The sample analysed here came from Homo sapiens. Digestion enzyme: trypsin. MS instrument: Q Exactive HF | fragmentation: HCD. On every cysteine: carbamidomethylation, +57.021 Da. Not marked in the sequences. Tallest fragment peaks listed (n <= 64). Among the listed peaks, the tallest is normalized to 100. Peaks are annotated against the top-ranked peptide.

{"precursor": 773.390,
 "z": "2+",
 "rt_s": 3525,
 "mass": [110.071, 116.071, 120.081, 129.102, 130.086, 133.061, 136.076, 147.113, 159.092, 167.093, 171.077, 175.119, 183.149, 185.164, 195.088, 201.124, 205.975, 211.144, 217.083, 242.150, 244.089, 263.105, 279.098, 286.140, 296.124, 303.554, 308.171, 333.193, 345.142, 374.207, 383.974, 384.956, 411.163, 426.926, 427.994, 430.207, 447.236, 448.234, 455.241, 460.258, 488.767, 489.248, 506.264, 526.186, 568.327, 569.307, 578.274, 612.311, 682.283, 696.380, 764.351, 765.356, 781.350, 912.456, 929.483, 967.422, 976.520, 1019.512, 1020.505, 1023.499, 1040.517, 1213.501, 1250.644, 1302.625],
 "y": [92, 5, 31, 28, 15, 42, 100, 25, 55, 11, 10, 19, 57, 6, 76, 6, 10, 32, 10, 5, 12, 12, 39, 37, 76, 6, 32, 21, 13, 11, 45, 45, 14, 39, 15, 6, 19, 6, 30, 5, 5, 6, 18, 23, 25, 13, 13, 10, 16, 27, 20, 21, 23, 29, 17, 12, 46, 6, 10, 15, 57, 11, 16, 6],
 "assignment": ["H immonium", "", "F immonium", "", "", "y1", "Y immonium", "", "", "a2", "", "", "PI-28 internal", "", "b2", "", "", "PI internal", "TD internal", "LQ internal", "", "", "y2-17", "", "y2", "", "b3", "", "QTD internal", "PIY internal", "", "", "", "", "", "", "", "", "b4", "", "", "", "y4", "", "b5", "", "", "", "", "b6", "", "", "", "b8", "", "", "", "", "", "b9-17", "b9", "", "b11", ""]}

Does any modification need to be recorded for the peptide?
No modification to report.

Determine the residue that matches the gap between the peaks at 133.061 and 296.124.
Taking the difference yields 163.063, in agreement with tyrosine (Y), residue mass 163.063.

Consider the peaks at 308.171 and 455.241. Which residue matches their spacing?
The gap comes to 147.070. The residue that fits is phenylalanine (F), residue mass 147.068.

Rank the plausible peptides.
GHLFLQTDQPIYN (99%)

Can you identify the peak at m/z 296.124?
m/z: 296.124 | Ion: y2 | Description: the last 2 residues (YN), charge 1+